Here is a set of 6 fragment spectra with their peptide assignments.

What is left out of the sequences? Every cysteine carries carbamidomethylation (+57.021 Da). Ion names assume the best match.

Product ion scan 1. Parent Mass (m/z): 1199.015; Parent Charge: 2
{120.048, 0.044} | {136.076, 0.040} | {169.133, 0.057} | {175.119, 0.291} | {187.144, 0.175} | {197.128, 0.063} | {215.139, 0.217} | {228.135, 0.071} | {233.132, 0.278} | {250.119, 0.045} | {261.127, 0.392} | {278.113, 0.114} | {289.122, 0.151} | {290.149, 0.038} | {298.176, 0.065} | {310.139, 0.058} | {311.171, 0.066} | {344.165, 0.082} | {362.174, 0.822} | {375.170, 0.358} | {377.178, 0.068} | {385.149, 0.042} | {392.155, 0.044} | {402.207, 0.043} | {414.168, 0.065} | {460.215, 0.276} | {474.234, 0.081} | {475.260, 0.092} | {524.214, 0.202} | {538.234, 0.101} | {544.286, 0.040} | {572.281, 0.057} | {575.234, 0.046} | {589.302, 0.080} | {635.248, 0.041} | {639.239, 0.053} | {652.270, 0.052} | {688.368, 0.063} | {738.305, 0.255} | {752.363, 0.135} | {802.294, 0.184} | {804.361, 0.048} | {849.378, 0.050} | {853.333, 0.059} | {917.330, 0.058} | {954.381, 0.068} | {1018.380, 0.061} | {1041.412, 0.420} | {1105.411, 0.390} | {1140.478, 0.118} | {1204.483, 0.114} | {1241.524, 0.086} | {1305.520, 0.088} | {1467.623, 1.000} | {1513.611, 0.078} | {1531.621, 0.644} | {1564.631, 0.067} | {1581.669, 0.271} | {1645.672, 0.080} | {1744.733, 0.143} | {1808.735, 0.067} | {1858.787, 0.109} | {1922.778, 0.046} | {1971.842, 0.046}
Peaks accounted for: y13-CH4SO at 1467.623; b3 at 362.174; y13 at 1531.621; y9-CH4SO at 1041.412; internal IM(+15.99) at 261.127; y9 at 1105.411; internal M(+15.99)IN at 375.170; y1 at 175.119; internal IM(+15.99)-CO at 233.132; y4-CH4SO at 460.215; y14-CH4SO at 1581.669; y6-CH4SO at 738.305; b2 at 215.139; y4 at 524.214; y6 at 802.294; a2 at 187.144; y15-CH4SO at 1744.733; b6 at 752.363; y10-CH4SO at 1140.478; internal NY at 278.113; y10 at 1204.483; internal M(+15.99)INY at 538.234; b4 at 475.260; y11 at 1305.520; y11-CH4SO at 1241.524; b3-H2O at 344.165; y14 at 1645.672; b5 at 589.302; y13-H2O at 1513.611; internal IN at 228.135; y8-CH4SO at 954.381; y3 at 377.178; y15 at 1808.735; b3-CH4SO at 298.176; b2-H2O at 197.128; b6-CH4SO at 688.368; y8 at 1018.380; y7-CH4SO at 853.333; y7 at 917.330; b5-NH3 at 572.281; y5 at 639.239; b7-NH3 at 849.378; y16 at 1922.778; internal NY-CO at 250.119; internal NYN at 392.155; immonium Y at 136.076; y2 at 290.149
Putative peptide: TIM(+15.99)INYNPETVSTDYDM(+15.99)SDR
Confidence: 0.99
Close rivals: none
Neutral mass: 2396.015 Da

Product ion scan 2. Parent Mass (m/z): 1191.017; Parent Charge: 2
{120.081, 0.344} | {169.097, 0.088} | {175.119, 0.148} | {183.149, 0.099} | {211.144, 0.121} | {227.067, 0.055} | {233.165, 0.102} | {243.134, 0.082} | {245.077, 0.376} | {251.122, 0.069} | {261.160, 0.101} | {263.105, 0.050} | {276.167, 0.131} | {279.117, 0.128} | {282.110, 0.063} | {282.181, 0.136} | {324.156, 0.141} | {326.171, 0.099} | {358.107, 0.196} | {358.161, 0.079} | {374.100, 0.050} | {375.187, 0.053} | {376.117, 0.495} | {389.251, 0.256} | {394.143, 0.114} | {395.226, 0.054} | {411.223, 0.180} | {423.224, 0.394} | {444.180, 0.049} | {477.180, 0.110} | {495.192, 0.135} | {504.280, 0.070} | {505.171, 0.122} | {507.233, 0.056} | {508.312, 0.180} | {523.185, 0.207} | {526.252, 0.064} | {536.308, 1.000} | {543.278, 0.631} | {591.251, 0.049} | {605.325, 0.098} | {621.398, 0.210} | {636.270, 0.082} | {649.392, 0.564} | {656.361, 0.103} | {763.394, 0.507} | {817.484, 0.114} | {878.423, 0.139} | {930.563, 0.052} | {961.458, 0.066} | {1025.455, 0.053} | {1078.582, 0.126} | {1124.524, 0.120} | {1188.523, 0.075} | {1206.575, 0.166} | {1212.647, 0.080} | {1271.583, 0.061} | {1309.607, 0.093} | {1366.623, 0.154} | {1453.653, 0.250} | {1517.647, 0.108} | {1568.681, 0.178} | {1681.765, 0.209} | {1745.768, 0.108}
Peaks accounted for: y7 at 763.394; b3 at 376.117; b2 at 245.077; immonium F at 120.081; y3 at 389.251; y14-CH4SO at 1453.653; y16-CH4SO at 1681.765; b4 at 523.185; b3-H2O at 358.107; y15-CH4SO at 1568.681; y13-CH4SO at 1366.623; y1 at 175.119; y8 at 878.423; a4 at 495.192; y2 at 276.167; b4-H2O at 505.171; y10-CH4SO at 1124.524; internal DMF at 394.143; y14 at 1517.647; y16 at 1745.768; y5 at 605.325; y12-CH4SO at 1309.607; b5 at 636.270; y10 at 1188.523; y4 at 504.280; y9-CH4SO at 961.458; b2-H2O at 227.067; y9 at 1025.455
Putative peptide: EDMFILDSGGQYM(+15.99)DGTTDITR
Confidence: 0.99
Close rivals: none
Neutral mass: 2380.019 Da

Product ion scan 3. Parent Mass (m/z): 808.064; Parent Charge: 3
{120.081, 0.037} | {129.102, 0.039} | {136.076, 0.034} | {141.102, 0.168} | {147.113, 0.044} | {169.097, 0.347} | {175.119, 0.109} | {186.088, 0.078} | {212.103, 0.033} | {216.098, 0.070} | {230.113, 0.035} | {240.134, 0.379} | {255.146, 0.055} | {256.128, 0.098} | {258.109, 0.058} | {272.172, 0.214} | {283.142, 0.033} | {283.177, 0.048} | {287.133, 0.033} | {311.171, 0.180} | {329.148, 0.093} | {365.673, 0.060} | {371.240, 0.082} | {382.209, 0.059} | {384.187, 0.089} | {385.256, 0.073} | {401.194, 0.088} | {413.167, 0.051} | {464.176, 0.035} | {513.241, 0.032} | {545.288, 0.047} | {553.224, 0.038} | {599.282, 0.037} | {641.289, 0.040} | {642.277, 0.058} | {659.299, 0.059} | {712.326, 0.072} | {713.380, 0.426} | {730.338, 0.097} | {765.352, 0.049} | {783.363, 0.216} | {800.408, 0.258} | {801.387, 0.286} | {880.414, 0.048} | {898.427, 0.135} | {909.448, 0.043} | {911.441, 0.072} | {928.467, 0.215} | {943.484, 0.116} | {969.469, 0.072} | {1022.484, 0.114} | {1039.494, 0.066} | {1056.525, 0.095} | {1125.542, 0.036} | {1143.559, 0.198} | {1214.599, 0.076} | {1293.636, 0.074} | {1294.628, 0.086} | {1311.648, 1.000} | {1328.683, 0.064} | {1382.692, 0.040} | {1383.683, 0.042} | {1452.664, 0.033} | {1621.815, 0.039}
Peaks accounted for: y12 at 1311.648; y6 at 713.380; internal AAP at 240.134; internal AP at 169.097; y7 at 800.408; b9-H2O at 783.363; y8 at 928.467; y2 at 272.172; y10 at 1143.559; internal AAAP at 311.171; internal AP-CO at 141.102; b10 at 898.427; b12-H2O at 1022.484; y1 at 175.119; internal PAS at 256.128; b8 at 730.338; y9 at 1056.525; b3 at 329.148; internal PASQ at 384.187; y12-NH3 at 1294.628; y11 at 1214.599; y12-H2O at 1293.636; y3 at 385.256; b8-H2O at 712.326; b11 at 969.469; y8-NH3 at 911.441; internal SQ at 216.098; y9-NH3 at 1039.494; b7 at 659.299; b2 at 258.109; b7-NH3 at 642.277; y2-NH3 at 255.146; b4-NH3 at 413.167; b10-H2O at 880.414; y4 at 545.288; y19-NH3^2 at 909.448; y13 at 1382.692; b7-H2O at 641.289; y16 at 1621.815; internal PASQQS at 599.282; y10-H2O at 1125.542; a2 at 230.113; internal ASQ at 287.133
Putative peptide: QEATSAAAAPAAAPASQQSPACLPR
Confidence: 0.99
Close rivals: none
Neutral mass: 2421.170 Da

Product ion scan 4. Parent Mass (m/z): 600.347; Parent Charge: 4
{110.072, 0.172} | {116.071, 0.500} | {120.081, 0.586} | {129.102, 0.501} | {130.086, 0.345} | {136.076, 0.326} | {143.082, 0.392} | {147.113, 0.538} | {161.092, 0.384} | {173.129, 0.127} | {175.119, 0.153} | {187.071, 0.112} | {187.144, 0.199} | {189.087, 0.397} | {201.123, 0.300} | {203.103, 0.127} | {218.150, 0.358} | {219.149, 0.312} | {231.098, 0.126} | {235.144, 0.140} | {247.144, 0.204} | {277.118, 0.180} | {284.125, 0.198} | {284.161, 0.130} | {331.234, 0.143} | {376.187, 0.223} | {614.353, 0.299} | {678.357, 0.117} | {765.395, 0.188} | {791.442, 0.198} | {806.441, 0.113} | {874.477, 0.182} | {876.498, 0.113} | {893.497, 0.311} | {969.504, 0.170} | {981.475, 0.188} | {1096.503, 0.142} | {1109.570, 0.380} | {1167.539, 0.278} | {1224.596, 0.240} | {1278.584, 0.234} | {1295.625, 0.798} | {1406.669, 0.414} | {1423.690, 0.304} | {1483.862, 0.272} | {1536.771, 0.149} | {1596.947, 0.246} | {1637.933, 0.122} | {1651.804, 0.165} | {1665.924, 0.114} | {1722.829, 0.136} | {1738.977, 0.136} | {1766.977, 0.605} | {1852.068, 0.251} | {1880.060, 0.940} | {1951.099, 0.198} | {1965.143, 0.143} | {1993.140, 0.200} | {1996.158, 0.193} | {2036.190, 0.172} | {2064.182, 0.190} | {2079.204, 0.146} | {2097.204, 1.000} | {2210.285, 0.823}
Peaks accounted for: y19 at 2097.204; y20 at 2210.285; y1 at 147.113; y1-H2O at 129.102; b2 at 189.087; a2 at 161.092; y2 at 218.150; y1-NH3 at 130.086; y2-NH3 at 201.123; y6 at 614.353; internal PGE at 284.125; y18 at 1996.158; y19-H2O at 2079.204; y3 at 331.234; b3-H2O at 284.161
Putative peptide: STITSREVQTSVRLLLPGELAK
Confidence: 0.90
Close rivals: none
Neutral mass: 2397.359 Da

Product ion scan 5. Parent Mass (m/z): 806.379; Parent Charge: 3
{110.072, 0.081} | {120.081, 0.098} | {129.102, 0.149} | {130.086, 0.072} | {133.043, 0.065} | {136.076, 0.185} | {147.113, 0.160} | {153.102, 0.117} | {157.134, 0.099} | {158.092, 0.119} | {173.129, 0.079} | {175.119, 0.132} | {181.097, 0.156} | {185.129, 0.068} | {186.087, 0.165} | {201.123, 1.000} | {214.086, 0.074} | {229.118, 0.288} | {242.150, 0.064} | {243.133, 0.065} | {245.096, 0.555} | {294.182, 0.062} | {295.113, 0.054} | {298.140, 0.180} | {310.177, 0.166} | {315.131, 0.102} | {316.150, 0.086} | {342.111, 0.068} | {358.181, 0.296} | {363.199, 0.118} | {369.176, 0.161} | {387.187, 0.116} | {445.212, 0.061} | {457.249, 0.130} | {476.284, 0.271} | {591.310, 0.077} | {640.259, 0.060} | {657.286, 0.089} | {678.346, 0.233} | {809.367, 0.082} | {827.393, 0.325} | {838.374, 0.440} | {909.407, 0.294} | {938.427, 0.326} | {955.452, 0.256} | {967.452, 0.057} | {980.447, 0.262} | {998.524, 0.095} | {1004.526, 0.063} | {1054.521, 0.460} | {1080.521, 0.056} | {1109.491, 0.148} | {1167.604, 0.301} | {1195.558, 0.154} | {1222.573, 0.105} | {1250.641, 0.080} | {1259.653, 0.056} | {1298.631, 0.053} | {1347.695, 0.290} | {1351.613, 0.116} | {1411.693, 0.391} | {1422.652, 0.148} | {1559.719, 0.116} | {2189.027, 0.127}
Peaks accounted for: a2 at 201.123; y7 at 838.374; y8 at 909.407; b2 at 229.118; y4 at 476.284; y9 at 980.447; y6 at 678.346; b3-H2O at 298.140; b4-H2O at 369.176; b11 at 1195.558; y10 at 1109.491; y13 at 1422.652; y1 at 175.119; y20 at 2189.027; y1-NH3 at 158.092; y3 at 363.199; y14 at 1559.719; b4 at 387.187; y12 at 1351.613; y11 at 1222.573; internal AL-CO at 157.134; b3 at 316.150; immonium H at 110.072; y5 at 591.310; internal AL at 185.129; internal EL at 243.133; immonium C(cam) at 133.043; internal LQ at 242.150
Putative peptide: DISALQETHAELEAACSDLSTR
Confidence: 0.99
Close rivals: none
Neutral mass: 2416.115 Da

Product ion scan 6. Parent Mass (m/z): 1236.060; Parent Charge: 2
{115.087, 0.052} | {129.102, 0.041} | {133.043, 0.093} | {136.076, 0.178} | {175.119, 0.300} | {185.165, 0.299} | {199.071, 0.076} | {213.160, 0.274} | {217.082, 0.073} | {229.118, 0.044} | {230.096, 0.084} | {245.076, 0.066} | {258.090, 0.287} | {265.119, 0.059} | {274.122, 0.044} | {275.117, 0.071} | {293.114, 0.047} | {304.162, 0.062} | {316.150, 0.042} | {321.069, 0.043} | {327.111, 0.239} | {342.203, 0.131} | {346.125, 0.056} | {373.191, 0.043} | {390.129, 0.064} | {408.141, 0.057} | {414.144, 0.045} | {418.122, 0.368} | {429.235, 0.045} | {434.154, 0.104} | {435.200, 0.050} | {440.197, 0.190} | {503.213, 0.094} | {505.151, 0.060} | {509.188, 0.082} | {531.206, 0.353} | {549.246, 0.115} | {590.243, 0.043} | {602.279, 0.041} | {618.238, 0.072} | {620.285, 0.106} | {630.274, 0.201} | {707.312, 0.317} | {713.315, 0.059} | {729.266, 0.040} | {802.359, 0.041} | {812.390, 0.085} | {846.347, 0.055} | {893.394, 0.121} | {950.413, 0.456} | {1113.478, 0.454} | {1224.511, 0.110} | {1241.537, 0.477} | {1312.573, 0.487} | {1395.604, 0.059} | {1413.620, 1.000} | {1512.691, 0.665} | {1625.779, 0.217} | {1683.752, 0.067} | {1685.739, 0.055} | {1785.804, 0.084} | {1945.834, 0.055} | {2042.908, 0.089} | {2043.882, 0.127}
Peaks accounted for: y12 at 1413.620; y13 at 1512.691; y11 at 1312.573; y10 at 1241.537; y8 at 950.413; y9 at 1113.478; internal PCC at 418.122; internal PCCI at 531.206; y6 at 707.312; y1 at 175.119; a2 at 185.165; internal PC at 258.090; b2 at 213.160; y14 at 1625.779; internal PCCIV at 630.274; immonium Y at 136.076; b3 at 342.203; y7 at 893.394; y4 at 549.246; y10-NH3 at 1224.511; y5 at 620.285; internal CCI at 434.154; immonium C(cam) at 133.043; internal PC-CO at 230.096; y15 at 1785.804; internal ES-H2O at 199.071; internal ES at 217.082; y2 at 304.162; internal SPCC at 505.151; y12-H2O at 1395.604; b7 at 846.347; y16 at 1945.834; y3 at 435.200; b4 at 429.235; internal VE at 229.118; internal CI at 274.122; internal CIV at 373.191; internal CC at 321.069; internal VES at 316.150
Putative peptide: LVESPCCIVTAQYGWSANMER
Confidence: 0.99
Close rivals: none
Neutral mass: 2470.105 Da

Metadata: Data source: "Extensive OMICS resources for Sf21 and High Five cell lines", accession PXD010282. The study's record names Spodoptera frugiperda and Trichoplusia ni. The digestion used trypsin. Fragments with a clear isotope pattern were recalculated as singly charged ions.